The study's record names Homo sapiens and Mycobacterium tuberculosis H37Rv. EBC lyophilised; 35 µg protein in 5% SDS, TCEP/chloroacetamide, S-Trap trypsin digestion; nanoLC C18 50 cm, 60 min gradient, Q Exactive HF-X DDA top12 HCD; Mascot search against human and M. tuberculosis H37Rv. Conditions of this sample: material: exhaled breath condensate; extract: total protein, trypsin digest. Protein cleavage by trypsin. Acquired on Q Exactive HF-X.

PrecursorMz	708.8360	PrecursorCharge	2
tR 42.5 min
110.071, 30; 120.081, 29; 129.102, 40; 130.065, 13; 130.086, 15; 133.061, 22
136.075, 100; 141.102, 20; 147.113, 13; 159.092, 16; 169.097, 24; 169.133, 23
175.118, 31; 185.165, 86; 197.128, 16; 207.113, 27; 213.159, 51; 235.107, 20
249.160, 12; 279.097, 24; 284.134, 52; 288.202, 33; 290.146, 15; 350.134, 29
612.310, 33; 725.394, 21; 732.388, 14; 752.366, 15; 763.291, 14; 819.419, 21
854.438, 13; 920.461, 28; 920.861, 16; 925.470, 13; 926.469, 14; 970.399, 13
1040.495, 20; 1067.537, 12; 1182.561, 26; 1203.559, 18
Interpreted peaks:
y1: 175.118
y2: 288.202
y6: 732.388
y7: 819.419
y8: 920.461
y9: 1067.537
y10: 1182.561
b2: 235.107
b3: 350.134
a2: 207.113
imm. F: 120.081
imm. Y: 136.075
Likeliest peptide: YADFTSTEVDIR
Estimated probability: 0.99
Intensity explained: 36%; Cleavages seen: 7 of 11; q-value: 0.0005; From protein: Uncharacterized protein Rv0966c (Rv0966c, P9WKM1); Order taken from the database: Y1-A2, T7-D10